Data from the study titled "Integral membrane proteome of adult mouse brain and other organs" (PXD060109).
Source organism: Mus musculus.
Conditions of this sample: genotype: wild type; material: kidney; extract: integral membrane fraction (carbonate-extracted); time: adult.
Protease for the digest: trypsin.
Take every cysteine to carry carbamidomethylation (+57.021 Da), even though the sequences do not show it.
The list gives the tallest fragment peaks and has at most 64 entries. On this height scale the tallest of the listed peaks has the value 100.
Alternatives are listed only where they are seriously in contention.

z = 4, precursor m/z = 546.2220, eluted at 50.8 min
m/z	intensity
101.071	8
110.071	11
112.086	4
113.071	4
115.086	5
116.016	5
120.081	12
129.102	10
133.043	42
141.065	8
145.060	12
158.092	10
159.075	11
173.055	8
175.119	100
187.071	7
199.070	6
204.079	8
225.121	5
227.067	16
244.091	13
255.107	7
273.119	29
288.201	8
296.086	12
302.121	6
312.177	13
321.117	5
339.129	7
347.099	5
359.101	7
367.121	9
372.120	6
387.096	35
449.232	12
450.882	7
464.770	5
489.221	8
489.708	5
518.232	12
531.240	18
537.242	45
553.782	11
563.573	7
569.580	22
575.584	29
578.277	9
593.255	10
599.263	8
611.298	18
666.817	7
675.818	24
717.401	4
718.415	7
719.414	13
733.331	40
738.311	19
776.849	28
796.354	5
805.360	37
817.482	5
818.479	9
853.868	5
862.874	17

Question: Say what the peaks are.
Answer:
175.119,y1 +R
312.177,y2 +H
449.232,y3 +H
225.121,y3²⁺
578.277,y4 +E
738.311,y5 +C
553.782,y8²⁺ +RVL
611.298,y9²⁺ +D
675.818,y10²⁺ +E
450.882,y10³⁺
733.331,y11²⁺ +D
489.221,y11³⁺
776.849,y12²⁺ +S
518.232,y12³⁺
805.360,y13²⁺ +G
537.242,y13³⁺
862.874,y14²⁺ +D
575.584,y14³⁺
599.263,y15³⁺ +A
489.708,y16⁴⁺ +C
227.067,b2 +(pyro)-QD
387.096,b3 +C
158.092,y1-NH3
666.817,y10-H2O²⁺
796.354,y13-H2O²⁺
853.868,y14-H2O²⁺
199.070,a2
359.101,a3
145.060,internal-GS
159.075,internal-AD-CO
173.055,internal-DG
187.071,internal-AD
244.091,internal-ADG
347.099,internal-DCA
101.071,immonium Q
110.071,immonium H
112.086,immonium R-NH3
133.043,immonium C(cam)

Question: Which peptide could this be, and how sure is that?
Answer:
* (pyro)-QDCADGSDEDRVLCEHHR (secure, 99%)